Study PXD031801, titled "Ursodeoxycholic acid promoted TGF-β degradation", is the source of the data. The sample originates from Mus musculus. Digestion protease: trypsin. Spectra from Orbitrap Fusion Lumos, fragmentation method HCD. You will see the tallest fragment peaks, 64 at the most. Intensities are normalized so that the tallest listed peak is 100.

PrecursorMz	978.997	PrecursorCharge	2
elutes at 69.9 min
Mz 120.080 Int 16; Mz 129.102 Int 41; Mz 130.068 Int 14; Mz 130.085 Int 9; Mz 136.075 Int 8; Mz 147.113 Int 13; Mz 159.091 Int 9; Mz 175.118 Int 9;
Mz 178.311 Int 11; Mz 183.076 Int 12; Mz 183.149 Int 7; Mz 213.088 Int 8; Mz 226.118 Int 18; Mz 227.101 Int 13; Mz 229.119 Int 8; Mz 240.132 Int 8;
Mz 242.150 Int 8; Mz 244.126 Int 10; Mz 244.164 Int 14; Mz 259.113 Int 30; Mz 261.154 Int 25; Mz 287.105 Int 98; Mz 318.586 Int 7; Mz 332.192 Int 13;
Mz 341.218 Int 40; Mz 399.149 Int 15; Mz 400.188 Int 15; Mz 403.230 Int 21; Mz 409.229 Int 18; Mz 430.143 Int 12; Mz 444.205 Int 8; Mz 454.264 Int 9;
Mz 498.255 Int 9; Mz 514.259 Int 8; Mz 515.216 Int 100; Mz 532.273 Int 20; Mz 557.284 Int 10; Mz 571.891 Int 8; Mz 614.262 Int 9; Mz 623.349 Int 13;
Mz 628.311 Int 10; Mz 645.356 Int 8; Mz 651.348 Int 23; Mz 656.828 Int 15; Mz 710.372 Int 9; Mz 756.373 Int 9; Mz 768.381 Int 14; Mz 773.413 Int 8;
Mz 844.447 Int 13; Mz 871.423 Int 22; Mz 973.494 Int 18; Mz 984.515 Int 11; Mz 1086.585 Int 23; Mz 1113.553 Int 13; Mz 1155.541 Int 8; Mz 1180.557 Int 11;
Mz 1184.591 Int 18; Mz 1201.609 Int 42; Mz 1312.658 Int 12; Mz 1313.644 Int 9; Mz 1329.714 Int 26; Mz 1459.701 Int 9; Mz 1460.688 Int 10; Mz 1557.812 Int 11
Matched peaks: y(1)+ at 147.113 | y(2)+ at 261.154 | y(3)+ at 332.192 | y(4)+ at 403.230 | y(5)+ at 532.273 | y(6)+ at 645.356 | y(7)+ at 773.413 | y(8)+ at 844.447 | y(9)+ at 973.494 | y(10)+ at 1086.585 | y(11)+ at 1201.609 | y(12)+ at 1329.714 | y(14)+ at 1557.812 | b(2)+ at 287.105 | b(3)+ at 400.188 | b(4)+ at 515.216 | b(5)+ at 628.311 | b(7)+ at 871.423 | b(8)+ at 984.515 | b(9)+ at 1113.553 | b(9)++ at 557.284 | b(10)+ at 1184.591 | b(11)+ at 1312.658 | b(11)++ at 656.828 | y(1)-H2O+ at 129.102 | y(1)-NH3+ at 130.085 | y(2)-NH3+ at 244.126 | y(5)-H2O+ at 514.259 | a(1)+ at 130.068 | a(2)+ at 259.113 | internal ID at 229.119 | internal QI at 242.150
Putative peptide: [Delta:H(2)C(2)]-MEIDLKDLEAQIEAANK
Match confidence: 85%
Modified residues: an acetaldehyde adduct on the N-terminus | Matched intensity: 65% | Source protein: Myosin-10 (Myh10, Q61879) | Observed mass: 1955.979 Da | Residues whose order the peaks leave open: M1-E2